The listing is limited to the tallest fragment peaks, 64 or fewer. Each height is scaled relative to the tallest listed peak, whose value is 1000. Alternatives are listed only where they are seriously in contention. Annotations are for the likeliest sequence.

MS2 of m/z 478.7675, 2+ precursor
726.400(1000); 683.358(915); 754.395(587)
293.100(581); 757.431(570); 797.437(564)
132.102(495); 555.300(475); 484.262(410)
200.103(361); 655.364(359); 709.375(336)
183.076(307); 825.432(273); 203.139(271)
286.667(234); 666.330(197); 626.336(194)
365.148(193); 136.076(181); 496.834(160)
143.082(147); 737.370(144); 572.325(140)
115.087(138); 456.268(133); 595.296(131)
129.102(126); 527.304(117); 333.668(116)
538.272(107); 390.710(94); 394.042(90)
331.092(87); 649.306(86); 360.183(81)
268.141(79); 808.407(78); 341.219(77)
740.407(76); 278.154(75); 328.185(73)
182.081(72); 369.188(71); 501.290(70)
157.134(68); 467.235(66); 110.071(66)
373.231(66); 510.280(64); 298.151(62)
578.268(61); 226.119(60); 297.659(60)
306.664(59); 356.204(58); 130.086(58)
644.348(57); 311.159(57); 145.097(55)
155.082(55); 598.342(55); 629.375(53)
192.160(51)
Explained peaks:
m/z 726.400: a7
m/z 683.358: b6
m/z 754.395: b7
m/z 757.431: y7
m/z 797.437: a8
m/z 132.102: y1
m/z 555.300: b5
m/z 484.262: b4
m/z 200.103: b2
m/z 655.364: a6
m/z 183.076: b2-NH3
m/z 825.432: b8
m/z 203.139: y2
m/z 666.330: b6-NH3
m/z 143.082: int AA
m/z 737.370: b7-NH3
m/z 115.087: int AA-CO
m/z 456.268: a4
m/z 527.304: a5
m/z 333.668: b6-NH3²⁺
m/z 538.272: b5-NH3
m/z 808.407: b8-NH3
m/z 740.407: y7-NH3
m/z 278.154: b5²⁺
m/z 369.188: b7-NH3²⁺
m/z 467.235: b4-NH3
m/z 356.204: int QRA
m/z 629.375: y6
Possible peptides:
#1 AQQRAQAAL [almost certain, 99%]
Elemental formula: C39H69N15O13
Monoisotopic mass: 955.5199 Da
Matched intensity: 67%
Cleavages seen: 7 of 8
Source protein: Laminin subunit beta-2 (LAMB2, P55268)
Position in protein: 1487-1495
Residues the ladder does not order: A1-Q2

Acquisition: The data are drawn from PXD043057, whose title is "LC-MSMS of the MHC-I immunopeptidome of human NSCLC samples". This one is from Homo sapiens. Sample conditions: material: lung tumor tissue; clinical group: non-small cell lung carcinoma; extract: MHC class I immunoprecipitation (W6/32), eluted peptides. Take into account that no protease digestion was applied to these peptides. Spectrometer: orbitrap.